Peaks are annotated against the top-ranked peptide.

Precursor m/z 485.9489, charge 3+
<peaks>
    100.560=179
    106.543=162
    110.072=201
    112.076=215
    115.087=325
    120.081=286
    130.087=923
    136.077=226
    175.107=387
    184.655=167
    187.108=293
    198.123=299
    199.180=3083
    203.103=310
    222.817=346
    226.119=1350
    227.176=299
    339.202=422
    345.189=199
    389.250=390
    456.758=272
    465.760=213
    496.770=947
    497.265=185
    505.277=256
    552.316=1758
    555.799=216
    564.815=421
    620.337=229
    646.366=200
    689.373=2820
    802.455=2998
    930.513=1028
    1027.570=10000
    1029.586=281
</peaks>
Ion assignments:
| m/z | ion |
|---|---|
| 110.072 | immonium H |
| 136.077 | immonium Y |
| 175.107 | int(TT-CO) |
| 198.123 | int(PQ-CO) |
| 199.180 | a2+ |
| 203.103 | int(TT) |
| 226.119 | int(PQ) |
| 227.176 | b2+ |
| 339.202 | int(PQL) |
| 345.189 | y5++ |
| 389.250 | y3+ |
| 456.758 | y7-H2O++ |
| 465.760 | y7++ |
| 505.277 | y8-H2O++ |
| 552.316 | y4+ |
| 555.799 | y9-H2O++ |
| 564.815 | y9++ |
| 689.373 | y5+ |
| 802.455 | y6+ |
| 930.513 | y7+ |
| 1027.570 | y8+ |
Interpretation: ILTTPQLHYLTR
Match probability: 99%
Formula: C67H110N18O18 | Theoretical neutral mass: 1454.8245 Da | Error: +0.2 ppm | Share of listed intensity explained: 85% | Bonds covered: 8 of 11 | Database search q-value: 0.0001 | Measured neutral mass: 1454.825 Da

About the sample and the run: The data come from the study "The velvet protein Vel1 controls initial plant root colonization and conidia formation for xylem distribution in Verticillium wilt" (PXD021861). This sample is of Verticillium dahliae JR2 origin. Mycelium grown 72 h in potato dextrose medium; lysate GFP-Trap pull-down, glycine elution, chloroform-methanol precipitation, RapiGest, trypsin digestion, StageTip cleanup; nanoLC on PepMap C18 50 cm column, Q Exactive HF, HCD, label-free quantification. The sample: strain: JR2; material: mycelium; medium: potato dextrose medium; time: 72 h growth; extract: GFP-Trap affinity pull-down. Digestion of the proteins employed trypsin. The mass spectrometer used for acquisition was Q Exactive HF. Multiply charged fragments may be listed at their singly charged m/z, since the data were charge-deconvoluted.